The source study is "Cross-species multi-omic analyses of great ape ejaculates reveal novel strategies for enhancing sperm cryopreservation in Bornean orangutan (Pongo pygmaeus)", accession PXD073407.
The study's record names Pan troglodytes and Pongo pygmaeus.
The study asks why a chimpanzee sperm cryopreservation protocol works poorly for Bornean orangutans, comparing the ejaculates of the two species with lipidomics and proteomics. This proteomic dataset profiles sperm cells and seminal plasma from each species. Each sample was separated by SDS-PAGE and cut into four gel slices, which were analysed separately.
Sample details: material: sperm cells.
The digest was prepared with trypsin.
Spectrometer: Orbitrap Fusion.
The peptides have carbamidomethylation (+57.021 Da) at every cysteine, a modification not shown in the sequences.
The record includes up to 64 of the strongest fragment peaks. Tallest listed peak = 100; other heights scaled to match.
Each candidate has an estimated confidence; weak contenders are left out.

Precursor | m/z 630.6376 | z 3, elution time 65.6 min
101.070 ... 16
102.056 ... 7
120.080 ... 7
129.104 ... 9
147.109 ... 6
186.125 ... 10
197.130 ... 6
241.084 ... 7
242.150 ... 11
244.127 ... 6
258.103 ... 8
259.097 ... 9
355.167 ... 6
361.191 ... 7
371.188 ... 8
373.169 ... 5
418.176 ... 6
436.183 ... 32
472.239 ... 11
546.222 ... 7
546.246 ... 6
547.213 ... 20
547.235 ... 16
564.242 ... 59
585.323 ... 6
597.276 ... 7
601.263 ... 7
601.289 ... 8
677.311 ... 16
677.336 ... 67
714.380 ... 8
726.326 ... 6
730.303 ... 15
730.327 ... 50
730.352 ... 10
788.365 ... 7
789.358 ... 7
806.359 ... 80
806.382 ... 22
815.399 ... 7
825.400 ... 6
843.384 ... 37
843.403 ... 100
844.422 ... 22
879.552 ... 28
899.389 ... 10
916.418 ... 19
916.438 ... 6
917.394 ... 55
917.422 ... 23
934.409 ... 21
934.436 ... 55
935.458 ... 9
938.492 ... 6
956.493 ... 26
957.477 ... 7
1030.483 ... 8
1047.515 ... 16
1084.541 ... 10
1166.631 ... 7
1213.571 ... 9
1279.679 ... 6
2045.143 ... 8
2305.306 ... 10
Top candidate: DKEVEELLQEIQCEK
Conf.: high
Calculated mass: 1888.9088 Da
Error: -9.4 ppm
Order not fixed by the main ion series: D1-K2, C13-K15
Explained peaks:
101.070 ... 16 imm(Q)
102.056 ... 7 imm(E)
120.080 ... 7 unassigned
129.104 ... 9 unassigned
147.109 ... 6 unassigned
186.125 ... 10 unassigned
197.130 ... 6 unassigned
241.084 ... 7 unassigned
242.150 ... 11 int. LQ
244.127 ... 6 b2
258.103 ... 8 unassigned
259.097 ... 9 unassigned
355.167 ... 6 b3-H2O
361.191 ... 7 unassigned
371.188 ... 8 unassigned
373.169 ... 5 b3
418.176 ... 6 y3-H2O
436.183 ... 32 y3
472.239 ... 11 b4
546.222 ... 7 unassigned
546.246 ... 6 unassigned
547.213 ... 20 y4-NH3
547.235 ... 16 unassigned
564.242 ... 59 y4
585.323 ... 6 unassigned
597.276 ... 7 unassigned
601.263 ... 7 unassigned
601.289 ... 8 b5
677.311 ... 16 unassigned
677.336 ... 67 y5
714.380 ... 8 unassigned
726.326 ... 6 unassigned
730.303 ... 15 unassigned
730.327 ... 50 b6
730.352 ... 10 unassigned
788.365 ... 7 y6-H2O
789.358 ... 7 y6-NH3
806.359 ... 80 unassigned
806.382 ... 22 y6
815.399 ... 7 y13-NH3^2
825.400 ... 6 b7-H2O
843.384 ... 37 unassigned
843.403 ... 100 b7
844.422 ... 22 unassigned
879.552 ... 28 unassigned
899.389 ... 10 unassigned
916.418 ... 19 y7-H2O
916.438 ... 6 unassigned
917.394 ... 55 y7-NH3
917.422 ... 23 unassigned
934.409 ... 21 unassigned
934.436 ... 55 y7
935.458 ... 9 unassigned
938.492 ... 6 b8-H2O
956.493 ... 26 b8
957.477 ... 7 unassigned
1030.483 ... 8 y8-NH3
1047.515 ... 16 y8
1084.541 ... 10 b9
1166.631 ... 7 unassigned
1213.571 ... 9 b10
1279.679 ... 6 unassigned
2045.143 ... 8 unassigned
2305.306 ... 10 unassigned